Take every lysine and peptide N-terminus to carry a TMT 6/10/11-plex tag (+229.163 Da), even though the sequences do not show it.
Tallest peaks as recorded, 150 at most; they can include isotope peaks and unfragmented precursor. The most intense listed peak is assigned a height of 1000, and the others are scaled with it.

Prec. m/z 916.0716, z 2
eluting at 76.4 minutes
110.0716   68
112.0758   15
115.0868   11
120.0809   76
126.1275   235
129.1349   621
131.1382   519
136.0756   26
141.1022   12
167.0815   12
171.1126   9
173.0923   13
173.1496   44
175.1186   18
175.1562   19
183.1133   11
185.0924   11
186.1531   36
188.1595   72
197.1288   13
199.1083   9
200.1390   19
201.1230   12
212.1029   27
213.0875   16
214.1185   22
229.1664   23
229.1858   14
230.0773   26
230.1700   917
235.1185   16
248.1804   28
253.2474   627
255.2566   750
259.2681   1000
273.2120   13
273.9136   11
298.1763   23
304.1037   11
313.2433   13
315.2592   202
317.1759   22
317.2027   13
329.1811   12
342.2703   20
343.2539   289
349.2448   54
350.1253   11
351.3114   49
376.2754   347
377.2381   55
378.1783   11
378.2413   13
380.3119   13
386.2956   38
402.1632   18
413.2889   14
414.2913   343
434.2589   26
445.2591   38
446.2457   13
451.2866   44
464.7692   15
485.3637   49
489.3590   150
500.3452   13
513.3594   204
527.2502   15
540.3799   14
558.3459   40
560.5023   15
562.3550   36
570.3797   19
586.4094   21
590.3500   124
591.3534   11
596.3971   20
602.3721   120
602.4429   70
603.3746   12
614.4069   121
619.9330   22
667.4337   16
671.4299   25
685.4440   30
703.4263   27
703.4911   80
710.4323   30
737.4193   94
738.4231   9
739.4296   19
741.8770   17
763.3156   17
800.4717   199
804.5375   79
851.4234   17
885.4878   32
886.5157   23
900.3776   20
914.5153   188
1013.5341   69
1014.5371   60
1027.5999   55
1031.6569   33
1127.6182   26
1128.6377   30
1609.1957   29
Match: IAVTADNITTLLK
Match probability: 99%
Formula: C77[13C]8H149N17[15N]2O24
Calculated mass: 1830.1232 Da
Observed mass: 1830.129 Da
Labelled peaks: reporter 126.1275, reporter 129.1349, reporter 131.1382, cleaved tag 230.1700, a1 315.2592, NIT internal 329.1811, b1 343.2539, y1 376.2754, a2 386.2956, TADN internal 402.1632, b2 414.2913, a3 485.3637, y2 489.3590, b3 513.3594, a4 586.4094, b4-H2O 596.3971, y3 602.4429, b4 614.4069, b5-H2O 667.4337, b5 685.4440, y4 703.4911, b6 800.4717, y5 804.5375, b8 1027.5999, y7 1031.6569, b9 1128.6377

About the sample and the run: Species of origin: Lathyrus oleraceus subsp. oleraceus. Experimental condition: material: seed protein isolate. Peptides were generated by digestion with trypsin. Instrument for these spectra: Q Exactive.